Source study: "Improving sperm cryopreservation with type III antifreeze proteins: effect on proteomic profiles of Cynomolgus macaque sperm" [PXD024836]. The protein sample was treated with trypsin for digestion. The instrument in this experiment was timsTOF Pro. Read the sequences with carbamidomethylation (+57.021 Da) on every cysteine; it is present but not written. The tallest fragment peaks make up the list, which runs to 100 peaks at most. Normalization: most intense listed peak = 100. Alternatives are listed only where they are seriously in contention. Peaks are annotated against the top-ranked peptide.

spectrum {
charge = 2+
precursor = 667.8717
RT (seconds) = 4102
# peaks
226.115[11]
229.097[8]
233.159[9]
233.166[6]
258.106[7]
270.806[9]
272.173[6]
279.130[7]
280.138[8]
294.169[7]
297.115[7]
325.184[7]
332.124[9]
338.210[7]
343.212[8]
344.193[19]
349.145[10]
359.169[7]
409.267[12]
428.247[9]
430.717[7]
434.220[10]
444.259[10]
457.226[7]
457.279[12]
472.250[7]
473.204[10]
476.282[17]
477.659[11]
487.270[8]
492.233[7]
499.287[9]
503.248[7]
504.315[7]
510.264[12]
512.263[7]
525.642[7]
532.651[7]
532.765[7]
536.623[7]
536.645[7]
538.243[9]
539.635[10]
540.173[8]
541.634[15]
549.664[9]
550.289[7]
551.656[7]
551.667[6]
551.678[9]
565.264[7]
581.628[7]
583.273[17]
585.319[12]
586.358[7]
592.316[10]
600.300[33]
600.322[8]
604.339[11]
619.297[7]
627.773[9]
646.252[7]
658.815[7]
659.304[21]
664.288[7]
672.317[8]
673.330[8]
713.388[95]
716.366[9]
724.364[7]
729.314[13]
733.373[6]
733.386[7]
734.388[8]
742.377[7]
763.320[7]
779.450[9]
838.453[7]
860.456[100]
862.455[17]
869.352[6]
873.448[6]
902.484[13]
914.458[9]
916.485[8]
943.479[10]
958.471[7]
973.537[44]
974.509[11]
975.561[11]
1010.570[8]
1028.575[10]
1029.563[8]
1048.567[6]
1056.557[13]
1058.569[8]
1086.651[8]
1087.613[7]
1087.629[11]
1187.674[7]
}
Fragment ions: y(2) +PR (272.173), y(3) +A (343.212), y(4) +E (472.250), y(5) +Q (600.300), y(6) +L (713.388), y(7) +F (860.456), y(8) +L (973.537), y(8)++ (487.270), y(9) +L (1086.651), y(10) +T (1187.674), y(5)-NH3 (583.273), b(3)-H2O (344.193), b(4)-H2O (457.279), b(5)-H2O (604.339)
Match: FTLLFLQEAPR [0.99]
Mods: none
Chemical formula: C64H99N15O16
Calculated mass: 1333.7394 Da
Precursor mass error: -7.9 ppm
Share of listed intensity explained: 33%
Bond coverage: 9 of 10
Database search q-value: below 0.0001